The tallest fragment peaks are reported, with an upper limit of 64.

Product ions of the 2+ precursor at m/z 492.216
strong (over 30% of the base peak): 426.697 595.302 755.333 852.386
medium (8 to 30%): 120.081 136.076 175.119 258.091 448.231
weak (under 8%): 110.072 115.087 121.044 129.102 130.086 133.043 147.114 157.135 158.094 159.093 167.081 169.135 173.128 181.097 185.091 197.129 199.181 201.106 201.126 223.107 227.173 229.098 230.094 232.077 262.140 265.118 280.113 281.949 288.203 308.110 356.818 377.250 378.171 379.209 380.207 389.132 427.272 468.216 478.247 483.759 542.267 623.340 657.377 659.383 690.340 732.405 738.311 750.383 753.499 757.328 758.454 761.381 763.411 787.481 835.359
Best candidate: MPC(cam)FC(cam)LR (very high, 99%)
PTMs: carbamidomethylation on C3 and carbamidomethylation on C5
Elemental formula: C41H66N12O10S3
Theoretical neutral mass: 982.4187 Da
Explained intensity: 71%
Cleavages seen: 6 of 6
From protein: NudC domain-containing protein 1 (Nudcd1, Q6PIP5)
Protein's organism: Mus musculus
Neutral mass: 982.417 Da
Cleavage: one end was not made by the enzyme
Peaks accounted for: imm(F) = 120.081, imm(C(cam)) = 133.043, y1-NH3 = 158.094, y1 = 175.119, a2 = 201.106, b2 = 229.098, int PC(cam)-CO = 230.094, int PC(cam) = 258.091, y2 = 288.203, y5(2+) = 378.171, b3 = 389.132, y6(2+) = 426.697, y3 = 448.231, y4 = 595.302, y5-NH3 = 738.311, y5 = 755.333, y6-NH3 = 835.359, y6 = 852.386

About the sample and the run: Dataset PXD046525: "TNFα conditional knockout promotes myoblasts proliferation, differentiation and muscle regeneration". Biological source: Mus musculus. The sample: material: primary myoblasts; genotype: floxed control (Tnf flox); time: 2 days differentiation; extract: cytoplasmic protein fraction. The digesting enzyme was trypsin. These are HCD spectra acquired on Orbitrap Exploris 480.